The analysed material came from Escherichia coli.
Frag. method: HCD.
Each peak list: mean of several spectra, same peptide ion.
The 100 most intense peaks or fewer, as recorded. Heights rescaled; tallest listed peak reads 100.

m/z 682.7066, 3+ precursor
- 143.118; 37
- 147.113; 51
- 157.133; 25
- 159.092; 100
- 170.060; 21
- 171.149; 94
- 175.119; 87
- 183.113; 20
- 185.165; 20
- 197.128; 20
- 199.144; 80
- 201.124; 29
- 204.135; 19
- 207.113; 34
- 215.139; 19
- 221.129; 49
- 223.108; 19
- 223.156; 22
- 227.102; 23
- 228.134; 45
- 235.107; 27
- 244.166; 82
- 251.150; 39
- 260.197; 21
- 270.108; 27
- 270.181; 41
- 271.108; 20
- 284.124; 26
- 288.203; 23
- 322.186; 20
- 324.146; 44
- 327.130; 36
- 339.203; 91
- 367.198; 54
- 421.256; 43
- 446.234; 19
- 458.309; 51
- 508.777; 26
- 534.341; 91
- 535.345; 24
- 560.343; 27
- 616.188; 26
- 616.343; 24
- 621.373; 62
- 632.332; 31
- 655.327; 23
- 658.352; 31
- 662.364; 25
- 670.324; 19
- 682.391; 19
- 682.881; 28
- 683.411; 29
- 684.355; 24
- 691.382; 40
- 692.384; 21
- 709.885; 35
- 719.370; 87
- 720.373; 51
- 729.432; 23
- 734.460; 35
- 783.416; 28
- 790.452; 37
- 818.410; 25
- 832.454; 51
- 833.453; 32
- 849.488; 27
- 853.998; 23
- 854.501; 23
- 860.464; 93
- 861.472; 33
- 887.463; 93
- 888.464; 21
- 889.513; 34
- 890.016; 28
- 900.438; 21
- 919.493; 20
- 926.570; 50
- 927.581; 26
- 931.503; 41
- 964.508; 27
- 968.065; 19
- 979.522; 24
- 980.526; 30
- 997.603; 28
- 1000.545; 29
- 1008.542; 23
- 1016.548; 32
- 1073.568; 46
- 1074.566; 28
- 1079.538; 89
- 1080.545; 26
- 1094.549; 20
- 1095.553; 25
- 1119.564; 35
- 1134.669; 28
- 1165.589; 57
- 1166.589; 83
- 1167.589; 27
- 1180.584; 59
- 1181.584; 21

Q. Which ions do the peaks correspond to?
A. y1 (147.113) | y2 (260.197) | y5 (560.343) | y6 (691.382) | y7 (790.452) | y8 (919.493) | y9 (1016.548) | y9++ (508.777) | y10 (1073.568) | b2 (251.150) | b3 (322.186) | b4 (421.256) | b5 (534.341) | b9 (860.464) | a2 (223.156) | b5 M+1 (535.345) | y6 M+1 (692.384) | b9 M+1 (861.472) | y10 M+1 (1074.566)

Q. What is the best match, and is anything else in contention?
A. HIAVLPGDGIGPEVMTQALK (prob. 0.99)

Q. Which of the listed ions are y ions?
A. y1, y2, y5, y6, y7, y8, y9 and y10.

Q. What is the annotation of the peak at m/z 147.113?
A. Peak at m/z 147.113, assigned y1: the last residue (K), charge 1+.

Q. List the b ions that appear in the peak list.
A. b2, b3, b4, b5 and b9.